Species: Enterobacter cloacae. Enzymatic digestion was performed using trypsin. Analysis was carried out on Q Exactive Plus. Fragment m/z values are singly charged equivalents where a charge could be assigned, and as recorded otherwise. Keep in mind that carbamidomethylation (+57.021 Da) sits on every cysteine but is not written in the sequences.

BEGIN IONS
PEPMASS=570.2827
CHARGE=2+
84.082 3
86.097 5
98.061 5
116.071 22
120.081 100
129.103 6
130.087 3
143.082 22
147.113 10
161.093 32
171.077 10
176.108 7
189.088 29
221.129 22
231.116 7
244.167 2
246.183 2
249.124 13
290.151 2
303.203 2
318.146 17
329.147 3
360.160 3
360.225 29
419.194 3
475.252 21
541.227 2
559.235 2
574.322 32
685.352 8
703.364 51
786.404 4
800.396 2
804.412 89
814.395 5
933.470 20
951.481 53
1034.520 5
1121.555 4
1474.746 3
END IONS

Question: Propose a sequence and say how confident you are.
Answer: STFTEVDGGVK 99%

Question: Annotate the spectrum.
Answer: y(1) at 147.113, y(2) at 246.183, y(3) at 303.203, y(4) at 360.225, y(5) at 475.252, y(6) at 574.322, y(7) at 703.364, y(8) at 804.412, y(9) at 951.481, b(2) at 189.088, y(1)-H2O at 129.103, y(1)-NH3 at 130.087, y(7)-H2O at 685.352, y(8)-H2O at 786.404, y(9)-H2O at 933.470, y(10)-H2O at 1034.520, b(2)-H2O at 171.077, b(3)-H2O at 318.146, b(4)-H2O at 419.194, a(2) at 161.093, int(TF-CO) at 221.129, int(TF-H2O) at 231.116, int(TF) at 249.124, int(VDGG) at 329.147, K-NH3 immonium at 84.082, F immonium at 120.081

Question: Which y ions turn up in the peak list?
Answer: y1, y2, y3, y4, y5, y6, y7, y8 and y9.